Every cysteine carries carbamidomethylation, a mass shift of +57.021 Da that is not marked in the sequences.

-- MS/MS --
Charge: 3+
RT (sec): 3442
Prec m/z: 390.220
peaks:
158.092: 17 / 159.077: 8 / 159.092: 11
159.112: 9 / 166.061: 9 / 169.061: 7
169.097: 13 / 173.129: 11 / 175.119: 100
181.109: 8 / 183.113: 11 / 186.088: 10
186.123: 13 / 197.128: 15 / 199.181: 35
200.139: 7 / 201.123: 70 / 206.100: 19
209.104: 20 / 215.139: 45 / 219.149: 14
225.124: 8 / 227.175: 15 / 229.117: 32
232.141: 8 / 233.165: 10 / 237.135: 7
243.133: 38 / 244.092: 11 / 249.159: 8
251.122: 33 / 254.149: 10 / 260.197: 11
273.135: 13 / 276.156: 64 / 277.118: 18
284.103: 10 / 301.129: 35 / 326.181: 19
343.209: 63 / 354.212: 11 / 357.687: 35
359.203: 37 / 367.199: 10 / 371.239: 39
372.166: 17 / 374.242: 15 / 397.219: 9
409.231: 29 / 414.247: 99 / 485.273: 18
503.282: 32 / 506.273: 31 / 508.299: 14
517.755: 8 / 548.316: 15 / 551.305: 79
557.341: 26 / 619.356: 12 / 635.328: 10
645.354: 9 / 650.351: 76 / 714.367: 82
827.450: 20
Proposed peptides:
#1 VELIYHAPAR: 0.99
Chemical formula: C54H85N15O14
Theoretical neutral mass: 1167.6400 Da
Intensity explained: 59%
Backbone bonds with an ion: 7 of 9
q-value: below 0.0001
Protein: Acyltransferase, putative (SPO1979, Q5LRZ1)
Organism: Ruegeria pomeroyi
Neutral mass: 1167.638 Da
Stretches of unproven order: V1-E2, P8-A9
Fragment matches:
  175.119 y1
  414.247 y4
  714.367 y6
  551.305 y5
  201.123 a2
  276.156 y5^2+
  343.209 y3
  215.139 internal EL-CO
  243.133 internal EL
  199.181 internal LI-CO
  357.687 y6^2+
  301.129 internal YH
  229.117 b2
  209.104 internal HA
  827.450 y7
  326.181 y3-NH3
  158.092 y1-NH3
  372.166 internal YHA
  227.175 internal LI
  169.097 internal AP
  273.135 internal YH-CO
  397.219 y4-NH3
  181.109 internal HA-CO
  225.124 internal EL-H2O

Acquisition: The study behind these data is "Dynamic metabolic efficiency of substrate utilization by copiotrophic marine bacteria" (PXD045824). The study covers Alteromonas macleodii and Ruegeria pomeroyi DSS-3. The sample: strain: DSS-3; material: cells; medium: glucose + acetate. Enzymatic digestion was performed using trypsin. Measurements were performed with Orbitrap Fusion as the instrument.